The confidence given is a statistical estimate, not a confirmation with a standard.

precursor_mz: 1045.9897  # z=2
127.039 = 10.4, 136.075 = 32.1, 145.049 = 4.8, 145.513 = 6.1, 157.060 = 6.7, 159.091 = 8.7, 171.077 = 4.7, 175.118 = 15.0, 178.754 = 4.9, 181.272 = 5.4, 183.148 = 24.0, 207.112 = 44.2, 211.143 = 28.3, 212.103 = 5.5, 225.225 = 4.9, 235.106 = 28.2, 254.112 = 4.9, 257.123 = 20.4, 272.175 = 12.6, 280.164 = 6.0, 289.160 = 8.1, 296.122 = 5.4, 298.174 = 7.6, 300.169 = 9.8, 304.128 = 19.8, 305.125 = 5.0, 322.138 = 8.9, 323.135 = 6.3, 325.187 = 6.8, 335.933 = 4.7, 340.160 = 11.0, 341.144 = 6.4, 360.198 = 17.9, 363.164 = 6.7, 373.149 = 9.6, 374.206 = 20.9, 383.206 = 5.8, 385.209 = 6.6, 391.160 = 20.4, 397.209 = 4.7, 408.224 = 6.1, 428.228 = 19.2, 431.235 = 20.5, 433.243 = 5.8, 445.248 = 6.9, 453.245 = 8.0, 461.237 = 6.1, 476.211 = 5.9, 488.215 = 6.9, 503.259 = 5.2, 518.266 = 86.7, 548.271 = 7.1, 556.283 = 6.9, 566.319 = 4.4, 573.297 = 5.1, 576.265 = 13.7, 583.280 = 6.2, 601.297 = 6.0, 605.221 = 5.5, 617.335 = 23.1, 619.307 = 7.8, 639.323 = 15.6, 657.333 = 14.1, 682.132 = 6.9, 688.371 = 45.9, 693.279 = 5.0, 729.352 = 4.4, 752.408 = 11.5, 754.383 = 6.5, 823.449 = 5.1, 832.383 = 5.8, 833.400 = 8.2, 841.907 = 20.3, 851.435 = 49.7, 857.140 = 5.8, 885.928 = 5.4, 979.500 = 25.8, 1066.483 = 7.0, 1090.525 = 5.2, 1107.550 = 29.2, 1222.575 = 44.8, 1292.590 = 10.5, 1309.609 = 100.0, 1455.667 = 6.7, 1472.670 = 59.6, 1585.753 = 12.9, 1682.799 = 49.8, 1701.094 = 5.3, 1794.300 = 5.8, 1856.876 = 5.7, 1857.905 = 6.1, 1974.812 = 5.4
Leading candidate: AYSSPLYSDQQYAVSAANR (prob. 0.99)
Protein match: SH3 and cysteine-rich domain-containing protein 3 (Stac3, Q8BZ71); Position in protein: 150-168; Taxon: Mus musculus; Residues the ladder does not order: A1-Y2
Annotation:
mz,ion
136.075,Y immonium
175.118,y(1)
183.148,int(PL-CO)
207.112,a(2)
211.143,int(PL)
235.106,b(2)
257.123,int(QQ)
280.164,int(SPL-H2O)
289.160,y(2)
298.174,int(SPL)
304.128,b(3)-H2O
322.138,b(3)
360.198,y(3)
363.164,int(QYA)
374.206,int(PLY)
385.209,int(SSPL)
391.160,b(4)-H2O
431.235,y(4)
461.237,int(SPLY)
488.215,b(5)-H2O
518.266,y(5)
576.265,int(PLYSD)
601.297,b(6)-H2O
617.335,y(6)
619.307,b(6)
688.371,y(7)
833.400,y(15)-NH3++
841.907,y(15)++
851.435,y(8)
979.500,y(9)
1090.525,y(10)-NH3
1107.550,y(10)
1222.575,y(11)
1292.590,y(12)-NH3
1309.609,y(12)
1472.670,y(13)
1585.753,y(14)
1682.799,y(15)
1856.876,y(17)

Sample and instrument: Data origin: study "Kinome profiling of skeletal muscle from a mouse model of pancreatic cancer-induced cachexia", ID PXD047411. The sample was taken from Mus musculus. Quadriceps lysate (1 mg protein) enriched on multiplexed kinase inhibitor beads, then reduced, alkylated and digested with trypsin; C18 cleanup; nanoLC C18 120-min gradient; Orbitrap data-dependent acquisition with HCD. Recorded for this sample: strain: C57BL/6J; material: quadriceps muscle; extract: multiplexed kinase inhibitor bead enrichment. Proteolysis: trypsin. Instrument: Q Exactive HF, HCD.